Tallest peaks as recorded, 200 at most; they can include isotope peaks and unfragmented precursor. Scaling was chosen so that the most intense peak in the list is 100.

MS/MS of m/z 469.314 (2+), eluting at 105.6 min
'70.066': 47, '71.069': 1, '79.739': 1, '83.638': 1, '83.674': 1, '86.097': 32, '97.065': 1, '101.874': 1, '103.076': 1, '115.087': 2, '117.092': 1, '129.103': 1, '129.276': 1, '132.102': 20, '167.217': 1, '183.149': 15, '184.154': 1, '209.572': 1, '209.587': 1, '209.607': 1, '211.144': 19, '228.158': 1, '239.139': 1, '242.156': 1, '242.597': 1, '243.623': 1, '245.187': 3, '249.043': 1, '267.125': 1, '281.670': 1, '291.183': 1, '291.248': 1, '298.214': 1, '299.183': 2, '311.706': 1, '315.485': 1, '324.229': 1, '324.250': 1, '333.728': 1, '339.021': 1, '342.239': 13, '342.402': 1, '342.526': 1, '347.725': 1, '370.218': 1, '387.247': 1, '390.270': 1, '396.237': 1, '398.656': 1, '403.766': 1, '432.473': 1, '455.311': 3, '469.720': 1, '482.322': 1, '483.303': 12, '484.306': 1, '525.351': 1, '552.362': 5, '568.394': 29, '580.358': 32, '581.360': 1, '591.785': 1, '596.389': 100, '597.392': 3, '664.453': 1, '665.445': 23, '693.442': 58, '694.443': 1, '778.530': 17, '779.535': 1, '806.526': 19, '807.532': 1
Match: AARALLPLL (prob. 99%)
Elemental formula: C44H80N12O10; Matched intensity: 87%; Bond coverage: 6 of 8; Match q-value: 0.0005; Protein match: Collagen alpha-1(VI) chain (COL6A1, P12109); Protein positions: 3-11; Neutral mass: 936.613 Da
Fragment assignments: 132.10 (y1), 245.19 (y2), 342.24 (y3), 299.18 (b3), 370.22 (b4), 483.30 (b5), 242.16 (b5²⁺), 596.39 (b6), 693.44 (b7), 806.53 (b8), 403.77 (b8²⁺), 324.23 (y3-H2O), 115.09 (a2), 455.31 (a5), 568.39 (a6), 665.45 (a7), 778.53 (a8), 183.15 (int LP-CO), 211.14 (int LP), 298.21 (int ALL), 70.07 (imm(P)), 86.10 (imm(L/I)), 71.07 (imm(P)+i), 184.15 (int LP-CO+i), 484.31 (b5+i), 597.39 (b6+i), 694.44 (b7+i), 779.54 (a8+i), 807.53 (b8+i)

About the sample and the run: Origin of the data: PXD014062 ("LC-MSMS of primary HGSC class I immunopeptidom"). The biological source of the sample is Homo sapiens. Experimental condition: material: ovarian tumor tissue; clinical group: high-grade serous ovarian carcinoma; extract: MHC class I immunoprecipitated peptides (W6/32). Which protease was used? None; the peptides were measured undigested. MS instrument: Q Exactive HF.